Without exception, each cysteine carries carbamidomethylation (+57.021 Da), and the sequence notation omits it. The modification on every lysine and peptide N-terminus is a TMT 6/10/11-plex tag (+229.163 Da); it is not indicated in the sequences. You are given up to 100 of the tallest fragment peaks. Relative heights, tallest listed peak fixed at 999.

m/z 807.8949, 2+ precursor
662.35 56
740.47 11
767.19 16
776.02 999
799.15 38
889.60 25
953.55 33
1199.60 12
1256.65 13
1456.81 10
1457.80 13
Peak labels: 953.55 is y7, 1256.65 is y10, 662.35 is b4, 799.15 is precursor-18^2
Likeliest peptide: EGMDM(+15.99)NYIIQR, probability 90%
Mods: oxidation on M5
Formula: C65[13C]4H112N17[15N]O22S2
Theoretical neutral mass: 1613.7745 Da
Error: +0.5 ppm
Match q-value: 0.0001
Protein's organism: Homo sapiens
Residues the ladder does not order: G2-D4, M5-R11

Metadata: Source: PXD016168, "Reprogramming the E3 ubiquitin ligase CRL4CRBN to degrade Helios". Sample origin: Homo sapiens. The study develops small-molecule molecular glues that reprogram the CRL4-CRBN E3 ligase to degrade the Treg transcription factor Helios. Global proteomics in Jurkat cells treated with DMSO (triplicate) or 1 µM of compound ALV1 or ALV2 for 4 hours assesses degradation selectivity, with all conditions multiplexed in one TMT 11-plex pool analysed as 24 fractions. Conditions of this sample: run type: fraction series; strain: Jurkat; material: cells; health: T-cell acute lymphoblastic leukemia cell line; time: 4 hours; tmt channels: vehicle (DMSO) x3, ALV1 1 µM, ALV2 1 µM; fraction: 14. Peptides were produced with trypsin as the protease. Measured on Orbitrap Fusion Lumos (CID). Fragments were measured at unit resolution, so match them within 0.5 m/z.